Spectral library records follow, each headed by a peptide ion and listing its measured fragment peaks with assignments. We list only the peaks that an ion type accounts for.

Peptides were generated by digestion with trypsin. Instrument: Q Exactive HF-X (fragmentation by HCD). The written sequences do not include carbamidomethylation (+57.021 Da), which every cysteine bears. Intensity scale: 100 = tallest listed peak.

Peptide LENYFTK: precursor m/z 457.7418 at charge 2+
    215.142=100 (a2)
    243.137=58 (b2)
    120.083=27 (Imm-F)
    136.078=19 (Imm-Y)
    147.115=19 (y1)
    129.104=18 (y1-H2O)
    248.164=12 (y2)
    672.343=11 (y5)
    801.386=10 (y6)
    102.057=8 (Imm-E)
    130.088=8 (y1-NH3)
    395.234=6 (y3)
Confidence: confident

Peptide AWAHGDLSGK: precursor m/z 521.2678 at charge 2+
    129.104=100 (y1-H2O)
    784.406=35 (y8)
    110.073=34 (Imm-H)
    258.127=33 (b2)
    147.115=30 (y1)
    576.307=29 (y6)
    357.187=24 (y7^2+)
    713.367=24 (y7)
    230.133=23 (a2)
    392.706=22 (y8^2+)
    130.088=21 (y1-NH3)
    512.756=18 (parent-NH3^2+)
    204.137=17 (y2)
    485.747=12 (y9^2+)
    291.171=9 (y3)
    404.256=9 (y4)
    186.126=8 (y2-H2O)
    466.226=7 (b4)
Confidence: confident

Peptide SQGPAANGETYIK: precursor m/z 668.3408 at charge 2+
    1120.577=100 (y11)
    216.101=94 (b2)
    136.078=74 (Imm-Y)
    824.425=50 (y7)
    895.464=48 (y8)
    532.283=40 (y10^2+)
    1063.554=37 (y10)
    147.115=35 (y1)
    560.792=31 (y11^2+)
    129.104=31 (y1-H2O)
    273.123=30 (b3)
    710.383=28 (y6)
    966.504=28 (y9)
    226.122=22 (internal GPA)
    199.074=18 (b2-NH3)
    524.317=14 (y4)
    130.088=14 (y1-NH3)
    260.200=12 (y2)
    297.159=10 (internal GPAA)
    423.265=9 (y3)
Confidence: confident

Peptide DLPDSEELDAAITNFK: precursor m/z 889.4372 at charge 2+
    775.381=100 (y14^2+)
    201.126=55 (a2)
    509.278=48 (y4)
    879.469=44 (y8)
    213.090=44 (internal PD)
    992.554=32 (y9)
    129.104=29 (y1-H2O)
    1121.598=29 (y10)
    764.440=26 (y7)
    558.210=25 (internal PDSEE)
    300.123=25 (internal PDS)
    622.365=24 (y5)
    766.374=22 (y14-H2O^2+)
    693.402=21 (y6)
    1337.678=21 (y12)
    429.168=21 (internal PDSE)
    786.324=18 (b7)
    229.121=15 (b2)
    408.230=15 (y3)
    294.185=15 (y2)
    120.083=15 (Imm-F)
    1250.653=15 (y11)
    147.115=15 (y1)
    1452.708=14 (y13)
    671.296=13 (internal PDSEEL)
    1549.761=12 (y14)
    185.095=11 (internal PD-CO)
    243.136=6 (internal EL)
Confidence: confident